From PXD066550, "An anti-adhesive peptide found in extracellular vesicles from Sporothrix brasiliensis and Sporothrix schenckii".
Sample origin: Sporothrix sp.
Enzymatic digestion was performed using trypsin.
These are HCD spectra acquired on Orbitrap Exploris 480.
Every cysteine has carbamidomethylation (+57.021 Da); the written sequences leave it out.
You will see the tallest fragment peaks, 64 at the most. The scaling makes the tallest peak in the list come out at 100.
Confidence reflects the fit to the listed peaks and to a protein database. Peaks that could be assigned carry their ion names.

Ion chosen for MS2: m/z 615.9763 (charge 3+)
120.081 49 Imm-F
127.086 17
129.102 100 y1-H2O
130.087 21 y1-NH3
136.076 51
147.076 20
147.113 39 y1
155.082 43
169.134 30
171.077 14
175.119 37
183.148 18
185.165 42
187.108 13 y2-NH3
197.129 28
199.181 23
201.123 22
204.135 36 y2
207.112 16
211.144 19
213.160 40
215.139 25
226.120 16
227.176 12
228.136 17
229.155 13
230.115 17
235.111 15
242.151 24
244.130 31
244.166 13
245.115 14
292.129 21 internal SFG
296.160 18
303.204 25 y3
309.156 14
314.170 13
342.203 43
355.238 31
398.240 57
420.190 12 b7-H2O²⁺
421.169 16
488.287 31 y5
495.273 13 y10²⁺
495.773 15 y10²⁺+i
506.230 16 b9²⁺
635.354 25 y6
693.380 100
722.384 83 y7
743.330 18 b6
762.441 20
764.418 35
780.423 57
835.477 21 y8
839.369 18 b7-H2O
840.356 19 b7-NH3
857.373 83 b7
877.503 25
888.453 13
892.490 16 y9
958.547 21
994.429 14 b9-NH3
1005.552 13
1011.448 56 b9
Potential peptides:
- ENVRDENPGISFGQVGK: secure, 99%
Mods: none
Formula: C78H124N24O28
Mass error: +2.9 ppm
Intensity explained: 41%
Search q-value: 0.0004
Residues whose order the peaks leave open: E1-E6, G13-Q14